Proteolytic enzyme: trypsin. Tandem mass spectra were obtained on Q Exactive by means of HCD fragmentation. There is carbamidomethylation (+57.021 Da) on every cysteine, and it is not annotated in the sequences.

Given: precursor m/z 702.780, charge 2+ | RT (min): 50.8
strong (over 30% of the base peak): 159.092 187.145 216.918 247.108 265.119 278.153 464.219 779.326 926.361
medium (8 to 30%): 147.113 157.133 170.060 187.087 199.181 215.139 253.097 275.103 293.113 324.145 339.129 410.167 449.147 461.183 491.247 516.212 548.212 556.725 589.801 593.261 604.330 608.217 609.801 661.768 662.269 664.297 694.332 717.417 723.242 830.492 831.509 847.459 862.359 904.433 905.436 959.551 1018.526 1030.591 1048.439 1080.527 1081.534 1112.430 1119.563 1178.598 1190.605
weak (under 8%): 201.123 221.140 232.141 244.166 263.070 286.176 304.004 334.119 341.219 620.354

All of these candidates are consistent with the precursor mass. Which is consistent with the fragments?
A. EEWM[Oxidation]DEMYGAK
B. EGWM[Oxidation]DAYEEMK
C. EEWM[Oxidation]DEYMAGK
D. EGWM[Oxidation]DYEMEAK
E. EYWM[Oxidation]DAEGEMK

Best fit: E
Matching b and y ions: 1 for A, 2 for B, 1 for C, 1 for D and 10 for E.

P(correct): 90%
Fragment assignments: 147.113: y1, 159.092: imm. W, 263.070: internal M[Oxidation]D, 265.119: a2, 275.103: b2-H2O, 278.153: y2, 293.113: b2, 449.147: internal WM[Oxidation]D, 461.183: b3-H2O, 464.219: y4, 548.212: y9-NH3 2+, 556.725: y9 2+, 593.261: y5, 608.217: b4-H2O, 664.297: y6, 723.242: b5-H2O, 779.326: y7, 862.359: y8-CH4SO, 926.361: y8, 1048.439: y9-CH4SO, 1112.430: y9